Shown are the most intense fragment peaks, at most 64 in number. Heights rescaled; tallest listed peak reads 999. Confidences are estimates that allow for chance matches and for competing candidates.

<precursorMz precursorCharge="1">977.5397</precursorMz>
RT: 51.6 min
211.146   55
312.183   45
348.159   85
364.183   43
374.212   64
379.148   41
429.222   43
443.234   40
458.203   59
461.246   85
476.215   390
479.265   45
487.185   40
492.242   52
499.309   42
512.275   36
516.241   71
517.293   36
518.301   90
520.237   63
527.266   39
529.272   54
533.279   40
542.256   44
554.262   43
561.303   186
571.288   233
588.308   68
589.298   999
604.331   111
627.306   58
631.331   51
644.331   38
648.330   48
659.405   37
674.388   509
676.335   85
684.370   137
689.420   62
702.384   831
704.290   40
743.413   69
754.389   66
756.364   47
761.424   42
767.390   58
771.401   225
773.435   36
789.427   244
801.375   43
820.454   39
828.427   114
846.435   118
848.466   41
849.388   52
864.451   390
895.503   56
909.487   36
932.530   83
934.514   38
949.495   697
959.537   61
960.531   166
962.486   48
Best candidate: LPYSQISGL - secure, 99%
Formula: C45H72N10O14
Monoisotopic mass: 976.5229 Da
Precursor mass error: +9.7 ppm
Matched intensity: 67%
Backbone bonds with an ion: 8 of 8
Neutral mass: 976.532 Da
Residues the ladder does not order: none
Annotated peaks:
b2 211.146
int PYS 348.159
b3 374.212
b4-H2O 443.234
b4 461.246
int PYSQ 476.215
int YSQI 492.242
y5 517.293
a5 561.303
b5-H2O 571.288
b5 589.298
y6 604.331
a6 674.388
int PYSQIS 676.335
b6-H2O 684.370
b6 702.384
a7 761.424
y7 767.390
b7-H2O 771.401
b7 789.427
b8-H2O 828.427
b8 846.435
y8 864.451
precursor-H2O 959.537
precursor-NH3 960.531

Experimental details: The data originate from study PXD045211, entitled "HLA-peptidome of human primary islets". The sample originates from Homo sapiens. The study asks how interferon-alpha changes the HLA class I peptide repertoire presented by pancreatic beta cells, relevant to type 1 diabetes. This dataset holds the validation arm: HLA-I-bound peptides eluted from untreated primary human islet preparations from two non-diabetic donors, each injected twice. Recorded for this sample: material: pancreatic islets; clinical group: non-diabetic donor; treatment: none (untreated); extract: HLA class I-bound peptides (W6/32 immunoprecipitation). A protease was not used on the sample before the peptides were measured. What were the spectra measured on? timsTOF SCP.